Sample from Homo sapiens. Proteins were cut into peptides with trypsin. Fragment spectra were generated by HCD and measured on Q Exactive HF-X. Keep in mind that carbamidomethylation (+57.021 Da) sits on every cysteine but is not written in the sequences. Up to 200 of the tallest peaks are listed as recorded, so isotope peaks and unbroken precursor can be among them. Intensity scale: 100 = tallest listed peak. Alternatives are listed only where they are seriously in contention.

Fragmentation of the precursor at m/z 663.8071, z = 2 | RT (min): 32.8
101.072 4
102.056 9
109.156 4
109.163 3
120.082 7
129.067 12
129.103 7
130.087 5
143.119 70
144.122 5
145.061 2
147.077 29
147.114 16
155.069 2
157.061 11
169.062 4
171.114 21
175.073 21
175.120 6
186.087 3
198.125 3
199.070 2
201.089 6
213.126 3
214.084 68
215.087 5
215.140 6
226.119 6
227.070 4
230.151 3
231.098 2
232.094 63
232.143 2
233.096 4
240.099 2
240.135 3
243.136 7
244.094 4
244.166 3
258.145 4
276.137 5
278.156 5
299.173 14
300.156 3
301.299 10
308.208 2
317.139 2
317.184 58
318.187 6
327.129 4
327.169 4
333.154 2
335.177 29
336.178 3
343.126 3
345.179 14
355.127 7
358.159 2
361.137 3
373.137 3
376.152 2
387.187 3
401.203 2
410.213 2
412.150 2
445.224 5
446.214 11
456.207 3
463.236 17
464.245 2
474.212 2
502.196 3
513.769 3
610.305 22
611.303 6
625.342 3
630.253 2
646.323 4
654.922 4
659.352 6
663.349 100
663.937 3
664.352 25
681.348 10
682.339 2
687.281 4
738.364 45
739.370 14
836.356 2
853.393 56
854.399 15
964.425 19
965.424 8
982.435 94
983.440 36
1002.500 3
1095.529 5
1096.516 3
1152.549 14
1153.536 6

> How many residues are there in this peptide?
13 residues in total.

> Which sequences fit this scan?
SSGIEN[+0.9840]GAFQGMK
Confidence in the match: 99%
Other possibilities: -

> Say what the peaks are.
101.072 [imm(Q)], 102.056 [imm(E)], 120.082 [imm(F)], 129.067 [GA internal], 129.103 [y1-H2O], 130.087 [y1-NH3], 143.119 [GI-CO internal], 144.122 [GI-CO internal isotope], 145.061 [SG internal], 147.077 [a2], 147.114 [y1], 157.061 [b2-H2O], 171.114 [GI internal], 175.073 [b2], 186.087 [QG internal], 214.084 [b3-H2O], 215.087 [b3-H2O isotope], 215.140 [IE-CO internal], 232.094 [b3], 233.096 [b3 isotope], 240.135 [SGI-H2O internal], 243.136 [IE internal], 244.094 [N[+0.9840]GA internal], 258.145 [SGI internal], 276.137 [FQ internal], 278.156 [y2], 300.156 [GIE internal], 317.184 [a4], 318.187 [a4 isotope], 327.169 [b4-H2O], 335.177 [y3], 336.178 [y3 isotope], 345.179 [b4], 373.137 [EN[+0.9840]GA internal], 387.187 [SGIE internal], 445.224 [y4-H2O], 446.214 [y4-NH3], 456.207 [b5-H2O], 463.236 [y4], 610.305 [y5], 611.303 [y5 isotope], 681.348 [y6], 738.364 [y7], 739.370 [y7 isotope], 853.393 [y8], 854.399 [y8 isotope], 964.425 [y9-H2O], 965.424 [y9-H2O isotope], 982.435 [y9], 983.440 [y9 isotope], 1095.529 [y10], 1152.549 [y11]

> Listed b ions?
b2, b3 and b4.

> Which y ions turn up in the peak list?
y1, y2, y3, y4, y5, y6, y7, y8, y9, y10 and y11.

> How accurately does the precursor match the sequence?
Theoretical m/z 663.8034; mass error +5.6 ppm.